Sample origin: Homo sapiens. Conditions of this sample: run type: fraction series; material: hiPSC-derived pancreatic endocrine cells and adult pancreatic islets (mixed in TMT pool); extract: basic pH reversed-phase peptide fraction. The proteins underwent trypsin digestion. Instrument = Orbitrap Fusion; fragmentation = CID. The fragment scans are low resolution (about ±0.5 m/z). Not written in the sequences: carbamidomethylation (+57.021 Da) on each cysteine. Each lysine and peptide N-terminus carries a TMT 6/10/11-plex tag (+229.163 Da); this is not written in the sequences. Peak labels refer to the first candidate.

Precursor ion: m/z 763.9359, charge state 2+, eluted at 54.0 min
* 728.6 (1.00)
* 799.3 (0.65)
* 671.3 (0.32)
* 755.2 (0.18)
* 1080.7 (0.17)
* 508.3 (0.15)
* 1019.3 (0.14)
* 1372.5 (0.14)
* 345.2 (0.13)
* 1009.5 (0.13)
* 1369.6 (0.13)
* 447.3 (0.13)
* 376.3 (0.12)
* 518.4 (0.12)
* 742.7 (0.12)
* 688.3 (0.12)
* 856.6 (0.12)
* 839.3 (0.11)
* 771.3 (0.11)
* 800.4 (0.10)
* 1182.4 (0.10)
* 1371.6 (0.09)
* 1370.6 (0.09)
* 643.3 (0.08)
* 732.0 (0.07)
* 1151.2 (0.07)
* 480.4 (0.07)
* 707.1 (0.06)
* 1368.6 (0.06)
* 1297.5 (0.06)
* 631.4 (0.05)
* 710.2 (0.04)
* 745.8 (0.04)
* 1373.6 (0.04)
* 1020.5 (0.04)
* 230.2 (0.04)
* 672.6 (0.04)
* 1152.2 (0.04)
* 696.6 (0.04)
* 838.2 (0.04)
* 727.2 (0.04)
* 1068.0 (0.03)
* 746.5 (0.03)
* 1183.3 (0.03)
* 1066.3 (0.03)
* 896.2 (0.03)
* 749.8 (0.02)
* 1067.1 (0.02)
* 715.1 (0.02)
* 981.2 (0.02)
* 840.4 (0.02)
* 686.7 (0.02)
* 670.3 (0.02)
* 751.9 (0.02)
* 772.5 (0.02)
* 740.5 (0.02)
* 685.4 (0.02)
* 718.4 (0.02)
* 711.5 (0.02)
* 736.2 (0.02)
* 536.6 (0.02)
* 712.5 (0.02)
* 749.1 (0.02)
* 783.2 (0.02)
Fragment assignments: 376.3 is y1, 447.3 is y2, 518.4 is y3, 631.4 is y4, 728.6 is y5, 856.6 is y6, 1182.4 is y8, 345.2 is b1, 508.3 is b2, 671.3 is b3, 799.3 is b4, 1009.5 is b6, 1080.7 is b7, 480.4 is a2, 643.3 is a3, 755.2 is p-H2O²⁺, 800.4 is b4 iso1, 1183.3 is y8 iso1
Suggested sequence: DYYQPLAAK
Confidence: near certain
Precursor error: +1.7 ppm
Bond coverage: 8 of 8
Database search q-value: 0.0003
From protein: GEM-interacting protein (GMIP, Q9P107)
Location: 176-184
Organism: Homo sapiens
Precursor neutral mass: 1525.857 Da
Order not shown by the fragments: none